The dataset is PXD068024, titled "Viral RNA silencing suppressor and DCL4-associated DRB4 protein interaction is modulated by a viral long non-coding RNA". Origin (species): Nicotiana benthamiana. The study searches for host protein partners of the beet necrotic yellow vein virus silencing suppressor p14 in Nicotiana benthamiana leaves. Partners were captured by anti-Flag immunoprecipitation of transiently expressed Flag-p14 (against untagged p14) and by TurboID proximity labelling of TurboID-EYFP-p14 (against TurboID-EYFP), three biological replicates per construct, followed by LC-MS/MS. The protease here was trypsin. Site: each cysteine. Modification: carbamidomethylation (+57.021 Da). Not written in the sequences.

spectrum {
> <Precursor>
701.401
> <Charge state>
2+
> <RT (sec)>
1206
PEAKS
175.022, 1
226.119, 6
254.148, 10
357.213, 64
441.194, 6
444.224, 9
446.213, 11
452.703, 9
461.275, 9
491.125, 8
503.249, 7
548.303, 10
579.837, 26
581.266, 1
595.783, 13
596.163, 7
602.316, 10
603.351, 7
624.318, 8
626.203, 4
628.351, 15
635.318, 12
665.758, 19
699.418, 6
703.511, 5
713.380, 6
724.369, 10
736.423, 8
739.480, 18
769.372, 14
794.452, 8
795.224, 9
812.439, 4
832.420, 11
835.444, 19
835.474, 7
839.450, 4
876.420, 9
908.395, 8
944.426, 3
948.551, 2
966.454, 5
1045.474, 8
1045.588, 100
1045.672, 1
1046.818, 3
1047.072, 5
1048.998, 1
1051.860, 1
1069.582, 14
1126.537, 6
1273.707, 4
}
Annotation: 226.119 (b2-H2O), 357.213 (b3), 461.275 (y4), 548.303 (y5), 579.837 (y11++), 628.351 (b12++), 835.444 (y8), 948.551 (y9), 1045.588 (y10), 1069.582 (b10)
Proposed peptides:
#1 DKIPISLSSQVSK, probability 99%
Modifications: none | Elemental formula: C61H108N16O21 | Calculated monoisotopic mass: 1400.7875 Da | Intensity explained: 47% | Cleavages seen: 8 of 12 | Observed mass: 1400.787 Da | Residues the ladder does not order: D1-K2, S6-S8, V11-S12